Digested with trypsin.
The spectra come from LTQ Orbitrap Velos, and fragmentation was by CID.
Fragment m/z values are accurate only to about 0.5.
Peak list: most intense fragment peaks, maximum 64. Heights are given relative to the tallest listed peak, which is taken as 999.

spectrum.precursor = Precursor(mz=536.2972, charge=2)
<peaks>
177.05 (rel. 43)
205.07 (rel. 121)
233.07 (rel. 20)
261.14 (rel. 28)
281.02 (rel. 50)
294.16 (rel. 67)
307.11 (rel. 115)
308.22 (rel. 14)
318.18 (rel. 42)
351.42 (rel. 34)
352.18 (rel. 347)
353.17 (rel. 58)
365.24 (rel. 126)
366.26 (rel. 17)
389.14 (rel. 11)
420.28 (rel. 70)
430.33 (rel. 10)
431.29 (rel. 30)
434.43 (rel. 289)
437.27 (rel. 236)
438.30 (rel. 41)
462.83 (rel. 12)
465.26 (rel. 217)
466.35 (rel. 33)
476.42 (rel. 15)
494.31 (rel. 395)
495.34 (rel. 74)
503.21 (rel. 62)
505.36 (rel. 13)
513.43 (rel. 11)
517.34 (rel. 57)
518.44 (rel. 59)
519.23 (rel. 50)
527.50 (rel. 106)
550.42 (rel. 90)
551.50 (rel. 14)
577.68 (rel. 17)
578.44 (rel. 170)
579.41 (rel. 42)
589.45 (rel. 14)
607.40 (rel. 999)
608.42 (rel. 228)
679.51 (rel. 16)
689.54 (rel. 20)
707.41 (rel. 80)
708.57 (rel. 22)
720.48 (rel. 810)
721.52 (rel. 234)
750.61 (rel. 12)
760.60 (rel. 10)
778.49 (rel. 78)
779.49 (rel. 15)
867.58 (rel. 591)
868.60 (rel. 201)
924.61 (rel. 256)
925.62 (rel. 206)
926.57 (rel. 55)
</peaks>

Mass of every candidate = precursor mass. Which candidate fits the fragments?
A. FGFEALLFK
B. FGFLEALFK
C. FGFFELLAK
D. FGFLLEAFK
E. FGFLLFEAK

D
b and y ions matched to peaks: 11 for A, 12 for B, 8 for C, 16 for D and 12 for E.

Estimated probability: 99%
Peak labels:
294.16  y(2)
365.24  y(3)
494.31  y(4)
607.40  y(5)
720.48  y(6)
867.58  y(7)
434.43  y(7)^2
924.61  y(8)
205.07  b(2)
352.18  b(3)
465.26  b(4)
578.44  b(5)
707.41  b(6)
778.49  b(7)
177.05  a(2)
437.27  a(4)
550.42  a(5)
527.50  parent-H2O^2
353.17  b(3) 13C
366.26  y(3) 13C
466.35  b(4) 13C
495.34  y(4) 13C
579.41  b(5) 13C
608.42  y(5) 13C
708.57  b(6) 13C
721.52  y(6) 13C
779.49  b(7) 13C
868.60  y(7) 13C